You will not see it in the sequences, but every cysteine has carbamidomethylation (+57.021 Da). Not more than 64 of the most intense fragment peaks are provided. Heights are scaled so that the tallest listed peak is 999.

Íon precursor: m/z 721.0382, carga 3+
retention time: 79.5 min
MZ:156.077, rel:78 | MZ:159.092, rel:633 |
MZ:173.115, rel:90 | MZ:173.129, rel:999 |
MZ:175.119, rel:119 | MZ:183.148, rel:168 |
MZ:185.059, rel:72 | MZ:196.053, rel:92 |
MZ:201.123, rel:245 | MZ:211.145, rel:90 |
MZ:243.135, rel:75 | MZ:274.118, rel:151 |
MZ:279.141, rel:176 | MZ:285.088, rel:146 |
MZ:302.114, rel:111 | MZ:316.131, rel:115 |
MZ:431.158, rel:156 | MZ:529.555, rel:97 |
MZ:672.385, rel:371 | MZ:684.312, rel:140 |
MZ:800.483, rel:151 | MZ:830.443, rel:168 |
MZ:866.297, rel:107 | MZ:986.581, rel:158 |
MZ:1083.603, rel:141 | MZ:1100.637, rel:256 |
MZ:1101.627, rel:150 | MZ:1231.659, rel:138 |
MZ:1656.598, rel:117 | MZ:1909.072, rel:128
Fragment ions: 175.119 y1, 672.385 y5, 800.483 y6, 986.581 y8, 1100.637 y9, 1231.659 y10, 830.443 y13²⁺, 201.123 b2, 1083.603 y9-NH3, 173.129 a2, 183.148 PI-CO internal, 211.145 PI internal, 243.135 EL internal, 274.118 WD-CO internal, 302.114 WD internal, 316.131 WE internal, 431.158 DWE internal, 159.092 imm(W)
Peptide: TVWDWELMNSVKPIWTR, 99%
Error: +4.7 ppm
Explained intensity: 75%
Bond coverage: 8 of 16
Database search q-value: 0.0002
Source protein: Histidine kinase/HSP90-like ATPase domain-containing protein (RRG08_032017, A0AAE0XUH5)
Organism: Elysia crispata
Measured neutral mass: 2160.093 Da
Stretches of unproven order: T1-V2, W3-D4, W5-L7, S10-V11, P13-T16

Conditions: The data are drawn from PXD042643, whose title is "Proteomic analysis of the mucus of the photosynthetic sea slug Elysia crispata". Species: Elysia crispata. Recorded for this sample: material: mucus; time: adult. enzyme=trypsin. Fragmentation: HCD; instrument: Q Exactive.